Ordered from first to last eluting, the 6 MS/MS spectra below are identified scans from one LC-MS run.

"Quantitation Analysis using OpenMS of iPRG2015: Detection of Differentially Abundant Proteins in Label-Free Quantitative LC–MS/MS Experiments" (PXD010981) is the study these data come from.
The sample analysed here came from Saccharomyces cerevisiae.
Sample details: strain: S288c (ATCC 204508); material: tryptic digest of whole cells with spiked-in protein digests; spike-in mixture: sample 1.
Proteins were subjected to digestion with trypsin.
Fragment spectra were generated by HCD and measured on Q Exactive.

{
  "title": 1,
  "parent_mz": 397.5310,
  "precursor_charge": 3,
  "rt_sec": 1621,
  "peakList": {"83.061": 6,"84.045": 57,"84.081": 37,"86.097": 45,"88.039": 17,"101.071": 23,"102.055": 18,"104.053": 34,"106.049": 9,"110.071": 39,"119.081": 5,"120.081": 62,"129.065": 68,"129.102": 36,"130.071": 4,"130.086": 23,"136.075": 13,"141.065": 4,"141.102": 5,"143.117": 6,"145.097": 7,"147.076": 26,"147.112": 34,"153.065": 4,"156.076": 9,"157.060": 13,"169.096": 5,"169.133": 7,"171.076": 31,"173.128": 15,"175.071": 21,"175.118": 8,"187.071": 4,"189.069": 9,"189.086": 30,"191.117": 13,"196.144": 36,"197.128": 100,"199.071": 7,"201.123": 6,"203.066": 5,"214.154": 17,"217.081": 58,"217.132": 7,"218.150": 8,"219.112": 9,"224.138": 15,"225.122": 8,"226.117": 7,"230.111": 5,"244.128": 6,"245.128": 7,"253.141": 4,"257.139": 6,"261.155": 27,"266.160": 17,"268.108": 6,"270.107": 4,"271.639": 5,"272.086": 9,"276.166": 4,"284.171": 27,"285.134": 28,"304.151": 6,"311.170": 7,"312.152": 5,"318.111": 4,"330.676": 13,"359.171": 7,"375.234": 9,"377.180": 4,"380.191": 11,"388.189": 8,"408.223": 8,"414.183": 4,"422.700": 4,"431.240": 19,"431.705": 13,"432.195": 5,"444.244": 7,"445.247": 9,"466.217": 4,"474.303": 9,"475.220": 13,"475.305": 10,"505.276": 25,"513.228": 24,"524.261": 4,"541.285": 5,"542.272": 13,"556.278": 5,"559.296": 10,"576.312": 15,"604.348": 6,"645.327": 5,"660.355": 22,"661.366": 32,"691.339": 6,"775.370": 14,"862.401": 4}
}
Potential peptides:
#1 QISSDTQFHK (0.99)
PTMs: none
Precursor error: -1.3 ppm
Backbone bonds with an ion: 8 of 9
Precursor neutral mass: 1189.571 Da
Explained peaks: 84.045 = imm Q-NH3, 84.081 = imm K-NH3, 86.097 = imm L/I, 88.039 = imm D, 101.071 = a1, 110.071 = imm H, 120.081 = imm F, 129.102 = y1-H2O, 130.086 = y1-NH3, 147.112 = y1, 214.154 = a2, 224.138 = b2-H2O, 225.122 = b2-NH3, 266.160 = y2-H2O, 271.639 = y4-NH3++, 284.171 = y2, 311.170 = b3-H2O, 312.152 = b3-NH3, 330.676 = y5++, 359.171 = internal-TQF-H2O, 377.180 = internal-TQF, 388.189 = y6++, 422.700 = y7-H2O++, 431.240 = y3, 431.705 = y7++, 466.217 = y8-H2O++, 475.220 = y8++, 513.228 = b5-H2O, 541.285 = y4-H2O, 542.272 = y4-NH3, 559.296 = y4, 775.370 = y6, 862.401 = y7
Probable co-eluting peptide: TDAPFNK (2+), giving 217.081 = b2, 261.155 = y2, 408.223 = y3, 505.276 = y4, 576.312 = y5, 691.339 = y6

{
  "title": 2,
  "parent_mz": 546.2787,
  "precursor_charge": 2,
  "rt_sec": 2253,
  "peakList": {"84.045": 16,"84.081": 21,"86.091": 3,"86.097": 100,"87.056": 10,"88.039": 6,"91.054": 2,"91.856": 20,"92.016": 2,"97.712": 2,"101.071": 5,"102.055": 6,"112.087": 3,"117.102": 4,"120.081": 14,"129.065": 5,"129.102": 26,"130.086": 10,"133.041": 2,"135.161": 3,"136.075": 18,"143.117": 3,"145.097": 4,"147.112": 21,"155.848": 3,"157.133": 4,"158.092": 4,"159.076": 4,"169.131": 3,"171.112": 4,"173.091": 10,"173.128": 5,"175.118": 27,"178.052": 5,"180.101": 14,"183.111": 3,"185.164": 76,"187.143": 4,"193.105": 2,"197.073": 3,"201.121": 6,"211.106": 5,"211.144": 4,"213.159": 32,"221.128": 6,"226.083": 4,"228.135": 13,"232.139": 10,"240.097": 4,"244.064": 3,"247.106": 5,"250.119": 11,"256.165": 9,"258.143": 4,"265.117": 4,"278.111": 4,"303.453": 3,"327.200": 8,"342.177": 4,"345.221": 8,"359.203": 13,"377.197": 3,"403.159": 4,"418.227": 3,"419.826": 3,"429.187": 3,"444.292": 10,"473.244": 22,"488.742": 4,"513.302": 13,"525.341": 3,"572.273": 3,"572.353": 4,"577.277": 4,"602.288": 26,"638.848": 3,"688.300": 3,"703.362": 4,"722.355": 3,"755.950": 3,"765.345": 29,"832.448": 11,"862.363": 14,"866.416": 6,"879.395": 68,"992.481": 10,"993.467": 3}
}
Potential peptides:
#1 VLNYENPSR (0.99)
PTMs: none
Precursor error: +1.9 ppm
Backbone bonds with an ion: 7 of 8
Precursor neutral mass: 1090.543 Da
Explained peaks: 84.045 = imm E-H2O, 86.097 = imm L/I, 87.056 = imm N, 102.055 = imm E, 112.087 = imm R-NH3, 136.075 = imm Y, 158.092 = y1-NH3, 175.118 = y1, 185.164 = a2, 213.159 = b2, 228.135 = internal-LN, 250.119 = internal-NY-CO, 278.111 = internal-NY, 327.200 = b3, 342.177 = y3-NH3, 359.203 = y3, 473.244 = y4, 602.288 = y5, 765.345 = y6, 862.363 = y7-NH3, 879.395 = y7, 992.481 = y8

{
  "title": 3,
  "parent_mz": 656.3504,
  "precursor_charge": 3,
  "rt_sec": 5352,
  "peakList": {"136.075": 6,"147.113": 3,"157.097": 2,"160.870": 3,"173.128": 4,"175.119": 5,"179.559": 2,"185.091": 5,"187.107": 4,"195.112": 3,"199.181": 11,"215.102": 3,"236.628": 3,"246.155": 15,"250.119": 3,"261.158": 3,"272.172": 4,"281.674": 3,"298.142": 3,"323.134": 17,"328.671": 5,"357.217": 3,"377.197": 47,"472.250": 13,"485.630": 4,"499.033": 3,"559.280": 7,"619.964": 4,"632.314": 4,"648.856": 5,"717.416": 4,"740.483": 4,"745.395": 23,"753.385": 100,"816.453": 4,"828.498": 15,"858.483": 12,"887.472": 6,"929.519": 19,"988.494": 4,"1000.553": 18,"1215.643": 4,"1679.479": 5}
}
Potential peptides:
#1 LLFAHYLAAVDPPSPEAR (0.98)
PTMs: none
Precursor error: -1.0 ppm
Backbone bonds with an ion: 10 of 17
Precursor neutral mass: 1966.029 Da
Explained peaks: 136.075 = imm Y, 157.097 = internal-PS-CO, 175.119 = y1, 185.091 = internal-PS, 187.107 = internal-VD-CO, 195.112 = internal-PP, 199.181 = a2, 215.102 = internal-VD, 236.628 = y4++, 246.155 = y2, 261.158 = internal-LF, 328.671 = y6++, 377.197 = y7++, 472.250 = y4, 559.280 = y5, 745.395 = b6, 753.385 = y7, 858.483 = b7, 929.519 = b8, 1000.553 = b9

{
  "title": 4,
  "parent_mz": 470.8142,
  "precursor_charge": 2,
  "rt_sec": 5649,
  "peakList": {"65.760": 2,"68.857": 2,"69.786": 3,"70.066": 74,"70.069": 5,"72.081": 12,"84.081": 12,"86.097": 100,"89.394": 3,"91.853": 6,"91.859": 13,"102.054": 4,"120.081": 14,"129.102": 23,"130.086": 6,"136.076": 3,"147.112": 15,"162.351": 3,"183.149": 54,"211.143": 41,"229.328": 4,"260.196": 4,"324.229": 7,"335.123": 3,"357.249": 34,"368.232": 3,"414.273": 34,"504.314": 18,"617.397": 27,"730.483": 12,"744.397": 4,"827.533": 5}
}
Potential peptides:
#1 IPIIFPLK (0.99)
PTMs: none
Precursor error: -2.0 ppm
Backbone bonds with an ion: 7 of 7
Precursor neutral mass: 939.614 Da
Explained peaks: 70.066 = imm P, 84.081 = imm K-NH3, 86.097 = imm L/I, 120.081 = imm F, 129.102 = y1-H2O, 130.086 = y1-NH3, 147.112 = y1, 183.149 = a2, 211.143 = b2, 260.196 = y2, 324.229 = b3, 357.249 = y3, 414.273 = y7++, 504.314 = y4, 617.397 = y5, 730.483 = y6, 827.533 = y7

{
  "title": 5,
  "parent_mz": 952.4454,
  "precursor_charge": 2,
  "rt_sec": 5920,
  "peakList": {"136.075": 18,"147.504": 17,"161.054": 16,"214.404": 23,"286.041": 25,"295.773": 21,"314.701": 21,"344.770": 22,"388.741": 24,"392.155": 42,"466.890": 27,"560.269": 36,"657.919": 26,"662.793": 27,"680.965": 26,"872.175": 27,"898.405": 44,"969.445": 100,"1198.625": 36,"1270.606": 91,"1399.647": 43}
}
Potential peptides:
#1 YNNLETSLAATFGSMER (0.90)
PTMs: none
Precursor error: -1.0 ppm
Backbone bonds with an ion: 5 of 16
Precursor neutral mass: 1902.876 Da
Explained peaks: 136.075 = imm Y, 392.155 = b3, 898.405 = y8, 969.445 = y9, 1270.606 = y12, 1399.647 = y13

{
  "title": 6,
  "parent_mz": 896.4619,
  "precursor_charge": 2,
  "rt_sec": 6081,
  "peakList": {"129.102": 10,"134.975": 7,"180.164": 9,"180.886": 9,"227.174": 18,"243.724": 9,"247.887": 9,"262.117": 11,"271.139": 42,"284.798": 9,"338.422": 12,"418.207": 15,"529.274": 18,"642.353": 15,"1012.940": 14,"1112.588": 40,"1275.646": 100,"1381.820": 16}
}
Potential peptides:
#1 GVNFVYGNWLIEGAPR (0.90)
PTMs: none
Precursor error: -0.6 ppm
Backbone bonds with an ion: 6 of 15
Precursor neutral mass: 1790.909 Da
Explained peaks: 129.102 = a2, 227.174 = internal-LI, 262.117 = internal-NF, 271.139 = b3, 418.207 = b4, 529.274 = y5, 642.353 = y6, 1112.588 = y10, 1275.646 = y11